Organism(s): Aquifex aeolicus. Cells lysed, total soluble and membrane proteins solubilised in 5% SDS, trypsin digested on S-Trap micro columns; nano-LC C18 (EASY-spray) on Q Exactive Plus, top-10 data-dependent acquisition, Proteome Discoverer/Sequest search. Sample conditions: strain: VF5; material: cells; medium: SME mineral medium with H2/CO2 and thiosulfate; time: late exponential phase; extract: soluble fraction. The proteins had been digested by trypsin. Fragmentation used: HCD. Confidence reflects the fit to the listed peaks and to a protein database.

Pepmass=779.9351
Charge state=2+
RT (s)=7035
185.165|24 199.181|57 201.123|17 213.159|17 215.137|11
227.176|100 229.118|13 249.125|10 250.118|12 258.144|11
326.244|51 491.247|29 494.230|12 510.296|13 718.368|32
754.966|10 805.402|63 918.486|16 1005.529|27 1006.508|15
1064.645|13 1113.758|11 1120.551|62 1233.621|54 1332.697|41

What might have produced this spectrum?
IIVIDSISGAVSEQK
Confidence: almost certain, 99%

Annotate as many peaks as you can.
internal IV-CO = 185.165, a2 = 199.181, internal SI = 201.123, internal IV = 213.159, b2 = 227.176, internal ID = 229.118, y2-NH3 = 258.144, b3 = 326.244, y4 = 491.247, y7 = 718.368, y8 = 805.402, y9 = 918.486, y10 = 1005.529, y11 = 1120.551, y12 = 1233.621, y13 = 1332.697

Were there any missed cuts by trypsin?
No missed sites.

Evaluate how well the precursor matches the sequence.
The theoretical m/z is 779.9380, which gives an error of -3.7 ppm.

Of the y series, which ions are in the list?
y4, y7, y8, y9, y10, y11, y12 and y13.

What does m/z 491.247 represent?
The ion at m/z 491.247 is y4, corresponding to the last 4 residues (SEQK), charge 1+.